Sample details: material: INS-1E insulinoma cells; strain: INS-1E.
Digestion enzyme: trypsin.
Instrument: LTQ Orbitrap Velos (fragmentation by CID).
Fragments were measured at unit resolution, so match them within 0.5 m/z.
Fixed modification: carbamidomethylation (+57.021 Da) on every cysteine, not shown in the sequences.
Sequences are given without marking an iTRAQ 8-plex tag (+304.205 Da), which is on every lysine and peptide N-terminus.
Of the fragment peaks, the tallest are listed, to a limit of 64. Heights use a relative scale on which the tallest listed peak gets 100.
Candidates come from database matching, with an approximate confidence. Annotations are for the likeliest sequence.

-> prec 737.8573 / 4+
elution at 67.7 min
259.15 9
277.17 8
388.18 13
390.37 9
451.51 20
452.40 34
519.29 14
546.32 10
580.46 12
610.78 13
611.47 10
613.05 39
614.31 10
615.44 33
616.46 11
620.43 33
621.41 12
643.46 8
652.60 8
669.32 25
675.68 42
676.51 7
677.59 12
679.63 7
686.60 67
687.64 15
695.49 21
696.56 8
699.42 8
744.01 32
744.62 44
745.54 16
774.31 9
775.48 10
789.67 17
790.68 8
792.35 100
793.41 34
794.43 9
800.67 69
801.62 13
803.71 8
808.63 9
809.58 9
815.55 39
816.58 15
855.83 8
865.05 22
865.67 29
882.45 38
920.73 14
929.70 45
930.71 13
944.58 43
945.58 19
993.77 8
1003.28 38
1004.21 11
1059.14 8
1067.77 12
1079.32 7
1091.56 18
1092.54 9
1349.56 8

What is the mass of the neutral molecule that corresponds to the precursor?
Neutral mass: 2947.400 Da; formula: (m/z − 1.00728) × 4.

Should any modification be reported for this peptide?
Yes. To report: oxidation on M6.

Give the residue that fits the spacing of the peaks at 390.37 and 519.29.
The gap is 128.92, which matches glutamate (E), residue mass 129.04.

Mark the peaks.
y3 (390.37) | b1 (452.40) | y4 (519.29) | y8^2+ (613.05) | b2 (615.44) | b2 M+1 (616.46) | y5 (620.43) | y5 M+1 (621.41) | y14^3+ (669.32) | y9-H2O^2+ (677.59) | y9^2+ (686.60) | y10^2+ (744.01) | y7-NH3 (775.48) | b10^2+ (789.67) | y7 (792.35) | y7 M+1 (793.41) | y11^2+ (800.67) | b4 (815.55) | b4 M+1 (816.58) | y12^2+ (865.05) | y13-H2O^2+ (920.73) | y13^2+ (929.70) | b5 (944.58) | b5 M+1 (945.58) | y14^2+ (1003.28) | y15^2+ (1067.77) | b12^2+ (1079.32) | b6 (1091.56) | b6 M+1 (1092.54) | b8 (1349.56)

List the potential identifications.
FYEAEM[+15.9949]EELDFKGDTEQSR
Chance of being right: 99%

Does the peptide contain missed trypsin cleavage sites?
1; cleavage was missed after K12.